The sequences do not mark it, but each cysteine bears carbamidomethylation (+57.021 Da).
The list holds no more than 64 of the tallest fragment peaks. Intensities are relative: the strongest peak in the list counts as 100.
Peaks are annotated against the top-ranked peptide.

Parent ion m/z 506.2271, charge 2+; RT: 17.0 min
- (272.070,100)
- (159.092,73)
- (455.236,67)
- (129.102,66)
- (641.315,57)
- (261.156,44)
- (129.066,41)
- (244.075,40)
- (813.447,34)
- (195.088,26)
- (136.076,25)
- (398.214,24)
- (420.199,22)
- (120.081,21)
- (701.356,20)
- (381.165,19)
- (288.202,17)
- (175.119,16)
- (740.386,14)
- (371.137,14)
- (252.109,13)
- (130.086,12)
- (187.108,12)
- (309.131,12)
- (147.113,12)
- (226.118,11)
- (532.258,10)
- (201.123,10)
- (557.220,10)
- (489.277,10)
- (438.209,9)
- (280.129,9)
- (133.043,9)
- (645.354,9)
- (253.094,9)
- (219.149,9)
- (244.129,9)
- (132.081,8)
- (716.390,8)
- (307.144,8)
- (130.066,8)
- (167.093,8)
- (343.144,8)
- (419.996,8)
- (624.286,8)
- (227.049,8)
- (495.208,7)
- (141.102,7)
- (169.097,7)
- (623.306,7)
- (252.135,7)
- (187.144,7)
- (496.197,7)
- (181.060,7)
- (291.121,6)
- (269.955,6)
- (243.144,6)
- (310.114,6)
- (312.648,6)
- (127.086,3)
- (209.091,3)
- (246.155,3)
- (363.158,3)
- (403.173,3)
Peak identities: 129.102 = y1-H2O; 130.086 = y1-NH3; 133.043 = C(cam) immonium; 147.113 = y1; 159.092 = W immonium; 167.093 = int GH-CO; 195.088 = int GH; 243.144 = y2-H2O; 244.075 = a2; 244.129 = y2-NH3; 252.109 = int HN; 261.156 = y2; 272.070 = b2; 309.131 = int GHN; 312.648 = y5-NH3++; 343.144 = a3; 371.137 = b3; 381.165 = int WGH; 398.214 = y3; 438.209 = y4-NH3; 455.236 = y4; 495.208 = int WGHN; 557.220 = b4; 624.286 = y5-NH3; 641.315 = y5; 740.386 = y6
Peptide: [-17.0265]-QCVWGHNK, 0.99
Modifications: cyclisation to pyroglutamate on the N-terminus
Molecular formula: C44H62N14O12S
Monoisotopic mass: 1010.4392 Da
Cleavages seen: 6 of 7
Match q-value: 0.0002
Protein: Peptidase inhibitor 16 (PI16, Q6UXB8)
Species: Homo sapiens
Order taken from the database: Q1-C2

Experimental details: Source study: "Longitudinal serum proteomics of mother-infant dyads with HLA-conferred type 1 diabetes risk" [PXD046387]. Sample from Homo sapiens. Experimental condition: material: serum; clinical group: HLA-conferred type 1 diabetes risk. Digestion enzyme: trypsin. Mass spectrometer Q Exactive HF, fragmentation HCD.